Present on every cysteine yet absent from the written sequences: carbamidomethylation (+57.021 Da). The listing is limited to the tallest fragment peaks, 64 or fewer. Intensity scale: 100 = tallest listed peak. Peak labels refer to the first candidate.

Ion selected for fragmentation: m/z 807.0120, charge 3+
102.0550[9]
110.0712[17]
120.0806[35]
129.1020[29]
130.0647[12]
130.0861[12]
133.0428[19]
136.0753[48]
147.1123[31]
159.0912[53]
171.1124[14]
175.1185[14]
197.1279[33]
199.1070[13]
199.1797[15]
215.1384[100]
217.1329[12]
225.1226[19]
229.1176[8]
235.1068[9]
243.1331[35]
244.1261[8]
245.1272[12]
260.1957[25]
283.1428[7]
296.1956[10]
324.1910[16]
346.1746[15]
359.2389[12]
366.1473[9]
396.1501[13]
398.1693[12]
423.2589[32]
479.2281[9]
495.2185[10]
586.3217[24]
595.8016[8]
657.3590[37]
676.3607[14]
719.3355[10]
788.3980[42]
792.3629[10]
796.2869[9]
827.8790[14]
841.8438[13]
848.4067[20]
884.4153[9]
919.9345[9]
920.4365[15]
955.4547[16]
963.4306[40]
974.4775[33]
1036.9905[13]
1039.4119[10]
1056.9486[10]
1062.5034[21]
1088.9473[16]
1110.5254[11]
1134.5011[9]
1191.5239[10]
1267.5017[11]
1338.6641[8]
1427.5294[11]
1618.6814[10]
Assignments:
147.1123 y(1) +K
260.1957 y(2) +I
423.2589 y(3) +Y
586.3217 y(4) +Y
657.3590 y(5) +A
788.3980 y(6) +M
974.4775 y(7) +W
1134.5011 y(8) +C
1191.5239 y(9) +G
841.8438 y(13)++
1039.4119 y(16)++ +EEH
1088.9473 y(17)++ +V
243.1331 b(2) +EL
129.1020 y(1)-H2O
130.0861 y(1)-NH3
479.2281 y(7)-NH3++
1618.6814 y(13)-CH4SO
1056.9486 y(17)-CH4SO++
225.1226 b(2)-H2O
324.1910 b(3)-H2O
719.3355 b(6)-H2O
1267.5017 b(11)-H2O
1427.5294 b(12)-H2O
102.0550 a(1)
215.1384 a(2)
229.1176 int(VE)
235.1068 int(AY)
366.1473 int(MAY)
396.1501 int(EEH)
398.1693 int(AYY)
495.2185 int(VEEH)
110.0712 immonium H
133.0428 immonium C(cam)
136.0753 immonium Y
159.0912 immonium W
Peptide matches:
* ELVEEHPM(ox)CSGCWMAYYIK	confident, 99%
Modifications: oxidation on M8; Formula: C106H155N25O32S4; Bonds covered: 12 of 18; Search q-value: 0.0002; Order taken from the database: E1-L2, E4-H6, P7-S10

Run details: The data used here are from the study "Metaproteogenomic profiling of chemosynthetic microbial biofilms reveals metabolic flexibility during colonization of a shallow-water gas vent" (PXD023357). Experimental condition: organism: microbial mat metagenome (Epsilon- and Gammaproteobacteria); material: filamentous microbial biofilm; setting: shallow-water marine gas vent, about 3 m depth; extract: total protein, Laemmli buffer and urea, in-gel trypsin digest; method: label-free nanoLC-MS/MS, C18, Q Exactive HF, data-dependent acquisition. The peptides result from digestion with trypsin.